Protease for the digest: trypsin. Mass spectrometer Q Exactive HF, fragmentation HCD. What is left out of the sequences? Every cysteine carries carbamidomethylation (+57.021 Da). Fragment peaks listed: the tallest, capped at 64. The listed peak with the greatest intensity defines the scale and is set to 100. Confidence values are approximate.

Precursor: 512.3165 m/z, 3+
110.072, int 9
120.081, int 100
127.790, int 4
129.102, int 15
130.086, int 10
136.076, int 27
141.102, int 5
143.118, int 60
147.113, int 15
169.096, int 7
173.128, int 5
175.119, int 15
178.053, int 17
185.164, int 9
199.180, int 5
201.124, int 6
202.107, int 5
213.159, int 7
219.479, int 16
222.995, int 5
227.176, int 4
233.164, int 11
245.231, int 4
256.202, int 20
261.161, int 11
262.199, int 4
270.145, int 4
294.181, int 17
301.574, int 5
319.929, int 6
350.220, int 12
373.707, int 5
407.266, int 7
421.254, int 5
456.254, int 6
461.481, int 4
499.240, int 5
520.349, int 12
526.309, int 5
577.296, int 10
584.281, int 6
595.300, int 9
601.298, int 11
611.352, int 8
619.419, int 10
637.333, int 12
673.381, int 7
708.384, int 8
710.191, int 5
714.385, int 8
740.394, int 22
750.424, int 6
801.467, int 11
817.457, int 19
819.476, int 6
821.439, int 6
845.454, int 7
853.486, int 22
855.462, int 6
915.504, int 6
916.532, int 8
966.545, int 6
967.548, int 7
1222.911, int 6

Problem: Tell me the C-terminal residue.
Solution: Residue: lysine (K).

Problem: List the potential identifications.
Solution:
  VLHPLEGAVVIIFK (prob. 0.99)

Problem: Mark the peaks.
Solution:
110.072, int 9 immonium H
120.081, int 100 immonium F
127.790, int 4 none
129.102, int 15 y(1)-H2O
130.086, int 10 y(1)-NH3
136.076, int 27 none
141.102, int 5 none
143.118, int 60 none
147.113, int 15 y(1)
169.096, int 7 none
173.128, int 5 none
175.119, int 15 none
178.053, int 17 none
185.164, int 9 a(2)
199.180, int 5 none
201.124, int 6 none
202.107, int 5 none
213.159, int 7 b(2)
219.479, int 16 none
222.995, int 5 none
227.176, int 4 none
233.164, int 11 none
245.231, int 4 none
256.202, int 20 none
261.161, int 11 none
262.199, int 4 none
270.145, int 4 none
294.181, int 17 y(2)
301.574, int 5 none
319.929, int 6 none
350.220, int 12 b(3)
373.707, int 5 none
407.266, int 7 y(3)
421.254, int 5 none
456.254, int 6 none
461.481, int 4 none
499.240, int 5 none
520.349, int 12 y(4)
526.309, int 5 none
577.296, int 10 none
584.281, int 6 none
595.300, int 9 none
601.298, int 11 none
611.352, int 8 none
619.419, int 10 y(5)
637.333, int 12 none
673.381, int 7 none
708.384, int 8 none
710.191, int 5 none
714.385, int 8 none
740.394, int 22 none
750.424, int 6 none
801.467, int 11 none
817.457, int 19 b(8)
819.476, int 6 none
821.439, int 6 none
845.454, int 7 none
853.486, int 22 none
855.462, int 6 none
915.504, int 6 none
916.532, int 8 b(9)
966.545, int 6 none
967.548, int 7 none
1222.911, int 6 none

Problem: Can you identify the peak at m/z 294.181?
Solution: m/z 294.181 is due to y(2), that is, the last 2 residues (FK), charge 1+.